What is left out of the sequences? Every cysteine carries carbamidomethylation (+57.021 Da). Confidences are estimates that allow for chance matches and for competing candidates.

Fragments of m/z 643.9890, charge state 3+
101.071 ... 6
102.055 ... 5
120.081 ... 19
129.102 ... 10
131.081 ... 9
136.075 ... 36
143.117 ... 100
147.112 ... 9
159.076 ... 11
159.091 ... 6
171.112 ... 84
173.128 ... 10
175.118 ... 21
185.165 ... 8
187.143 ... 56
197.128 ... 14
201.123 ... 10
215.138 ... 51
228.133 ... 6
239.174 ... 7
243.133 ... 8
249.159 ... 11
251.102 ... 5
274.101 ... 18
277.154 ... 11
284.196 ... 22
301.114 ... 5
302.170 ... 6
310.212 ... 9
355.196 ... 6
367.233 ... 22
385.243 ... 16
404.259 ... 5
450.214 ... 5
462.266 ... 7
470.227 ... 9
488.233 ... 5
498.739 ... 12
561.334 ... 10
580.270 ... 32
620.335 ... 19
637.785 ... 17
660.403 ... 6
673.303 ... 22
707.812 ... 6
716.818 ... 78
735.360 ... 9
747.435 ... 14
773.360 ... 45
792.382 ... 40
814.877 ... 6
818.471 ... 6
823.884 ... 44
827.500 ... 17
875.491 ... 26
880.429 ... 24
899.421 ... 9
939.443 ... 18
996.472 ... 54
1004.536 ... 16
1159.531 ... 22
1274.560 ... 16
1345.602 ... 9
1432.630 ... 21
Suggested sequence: AVITISADYGFGDSETKR
Estimated confidence: almost certain, 99%
Modified residues: none | Molecular formula: C84H132N22O30 | Monoisotopic mass: 1928.9480 Da | Error: -1.4 ppm | Bonds covered: 14 of 17 | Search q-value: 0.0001 | Protein: peptidylprolyl isomerase (AXG93_2490s1560, A0A176W7I9) | Taxon: Marchantia polymorpha | Measured neutral mass: 1928.945 Da
Assignments: 175.118 = y1 +R, 404.259 = y3 +TK, 620.335 = y5 +SE, 735.360 = y6 +D, 792.382 = y7 +G, 939.443 = y8 +F, 470.227 = y8^2+, 996.472 = y9 +G, 498.739 = y9^2+, 1159.531 = y10 +Y, 580.270 = y10^2+, 1274.560 = y11 +D, 637.785 = y11^2+, 1345.602 = y12 +A, 673.303 = y12^2+, 1432.630 = y13 +S, 716.818 = y13^2+, 773.360 = y14^2+ +I, 823.884 = y15^2+ +T, 880.429 = y16^2+ +I, 171.112 = b2 +AV, 284.196 = b3 +I, 385.243 = b4 +T, 707.812 = y13-H2O^2+, 814.877 = y15-H2O^2+, 367.233 = b4-H2O, 143.117 = a2, 131.081 = internal SA-CO, 159.076 = internal SA, 173.128 = internal IS-CO, 187.143 = internal IT-CO, 197.128 = internal IT-H2O, 201.123 = internal IS, 215.138 = internal IT, 274.101 = internal SAD, 302.170 = internal TIS, 102.055 = E immonium, 120.081 = F immonium, 136.075 = Y immonium
Another precursor seems to contribute: LGLEGASVVISSR (2+), giving 462.266 = y4, 561.334 = y5, 660.403 = y6, 747.435 = y7, 818.471 = y8, 875.491 = y9, 1004.536 = y10

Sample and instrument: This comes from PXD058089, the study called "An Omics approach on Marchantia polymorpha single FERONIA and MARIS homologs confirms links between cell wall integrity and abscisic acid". The sample material stems from Marchantia polymorpha. Recorded for this sample: run type: fraction series; material: thallus with rhizoids; pooled conditions: Tak-1, Tak-2, Mpfer-1, Mpmri-1; extract: strong cation exchange fractionation; fraction: SCX fraction 7. Digestion was done with trypsin. Instrument = Q Exactive Plus; fragmentation = HCD.